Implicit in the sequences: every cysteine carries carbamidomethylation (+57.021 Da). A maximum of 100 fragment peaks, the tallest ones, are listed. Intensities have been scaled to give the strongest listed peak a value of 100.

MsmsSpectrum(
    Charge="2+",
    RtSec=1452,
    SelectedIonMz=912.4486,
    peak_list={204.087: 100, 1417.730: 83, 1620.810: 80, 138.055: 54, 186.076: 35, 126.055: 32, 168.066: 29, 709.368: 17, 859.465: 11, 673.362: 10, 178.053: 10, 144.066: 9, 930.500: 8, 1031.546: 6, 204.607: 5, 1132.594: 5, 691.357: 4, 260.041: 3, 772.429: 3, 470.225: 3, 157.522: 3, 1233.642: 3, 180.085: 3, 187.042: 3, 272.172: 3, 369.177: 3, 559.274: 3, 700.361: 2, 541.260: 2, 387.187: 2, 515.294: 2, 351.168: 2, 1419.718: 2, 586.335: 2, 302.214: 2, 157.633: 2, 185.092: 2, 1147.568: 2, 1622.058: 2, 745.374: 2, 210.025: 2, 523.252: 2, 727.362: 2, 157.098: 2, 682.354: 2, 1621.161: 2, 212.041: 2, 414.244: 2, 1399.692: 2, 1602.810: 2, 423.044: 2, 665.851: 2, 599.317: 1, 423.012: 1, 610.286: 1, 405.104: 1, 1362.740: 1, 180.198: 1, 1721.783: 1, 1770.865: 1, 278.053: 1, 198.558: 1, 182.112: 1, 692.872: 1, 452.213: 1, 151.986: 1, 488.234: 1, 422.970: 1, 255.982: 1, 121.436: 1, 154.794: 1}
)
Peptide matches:
1. SPTTTASVSATAAPR with O-linked sugar of composition HexNAc2 (+406.159 Da) (unlocalised) (confidence 90%)
Precursor neutral mass: 1822.883 Da
Ions assigned: 138.055 HexNAc fragment oxonium, 144.066 HexNAc fragment oxonium, 157.098 a2, 168.066 HexNAc-2H2O oxonium, 185.092 b2, 186.076 HexNAc-H2O oxonium, 204.087 HexNAc oxonium, 272.172 y2, 369.177 b4-H2O, 387.187 b4, 414.244 y4, 470.225 b5-H2O, 488.234 b5, 515.294 y5, 541.260 b6-H2O, 559.274 b6, 586.335 y6, 665.851 y14²⁺, 673.362 y7, 709.368 Y0²⁺, 727.362 b8-H2O, 745.374 b8, 772.429 y8, 859.465 y9, 930.500 y10, 1031.546 y11, 1132.594 y12, 1233.642 y13, 1417.730 Y0, 1620.810 Y1

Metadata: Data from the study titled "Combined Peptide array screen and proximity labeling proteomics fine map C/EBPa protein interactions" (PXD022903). The sample under study is from Homo sapiens. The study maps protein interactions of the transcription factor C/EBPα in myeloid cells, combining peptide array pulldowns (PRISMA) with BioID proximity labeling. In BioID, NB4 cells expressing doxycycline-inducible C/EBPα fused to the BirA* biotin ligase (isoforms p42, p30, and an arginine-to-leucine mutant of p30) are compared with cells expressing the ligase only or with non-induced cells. Sample conditions: strain: NB4; material: cells; extract: neutravidin pulldown of biotinylated proteins; method: BioID, label-free DDA, Q Exactive HF-X. The protease here was trypsin. MS2 fragmentation method: HCD.